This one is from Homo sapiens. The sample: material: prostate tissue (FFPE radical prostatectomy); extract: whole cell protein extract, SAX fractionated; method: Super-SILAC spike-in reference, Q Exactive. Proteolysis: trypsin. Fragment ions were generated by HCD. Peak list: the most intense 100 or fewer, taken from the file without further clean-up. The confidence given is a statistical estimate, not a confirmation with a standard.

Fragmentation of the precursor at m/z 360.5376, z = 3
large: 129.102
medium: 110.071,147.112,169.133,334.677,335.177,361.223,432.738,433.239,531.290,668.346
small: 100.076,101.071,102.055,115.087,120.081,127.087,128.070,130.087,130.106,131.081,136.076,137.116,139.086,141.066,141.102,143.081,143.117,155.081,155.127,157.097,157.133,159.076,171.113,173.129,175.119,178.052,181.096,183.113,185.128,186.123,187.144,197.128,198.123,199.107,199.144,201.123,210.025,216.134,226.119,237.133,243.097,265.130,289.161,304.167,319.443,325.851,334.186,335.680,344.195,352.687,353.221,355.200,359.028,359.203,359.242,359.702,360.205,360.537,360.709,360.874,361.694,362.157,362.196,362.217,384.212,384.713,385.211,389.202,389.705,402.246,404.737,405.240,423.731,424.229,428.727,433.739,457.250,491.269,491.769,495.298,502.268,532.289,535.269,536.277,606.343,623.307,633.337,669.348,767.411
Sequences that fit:
  SKPVHELNR [confident]
PTMs: none; Precursor mass error: +2.4 ppm; Protein: Matrix Gla protein (MGP, P08493); Taxon: Homo sapiens; Precursor neutral mass: 1078.591 Da; Stretches of unproven order: S1-K2
Assignments: 102.055 E immonium | 110.071 H immonium | 157.097 b3++ | 175.119 y1 | 198.123 b2-H2O | 199.107 b2-NH3 | 216.134 b2 | 289.161 y2 | 334.186 int. PVH | 334.677 y5++ | 335.177 y5++ isotope | 335.680 y5++ 2nd isotope | 360.537 p+++ | 384.212 y6++ | 384.713 y6++ isotope | 385.211 y6++ 2nd isotope | 402.246 y3 | 423.731 y7-H2O++ | 432.738 y7++ | 433.239 y7++ isotope | 433.739 y7++ 2nd isotope | 531.290 y4 | 532.289 y4 isotope | 668.346 y5 | 669.348 y5 isotope | 767.411 y6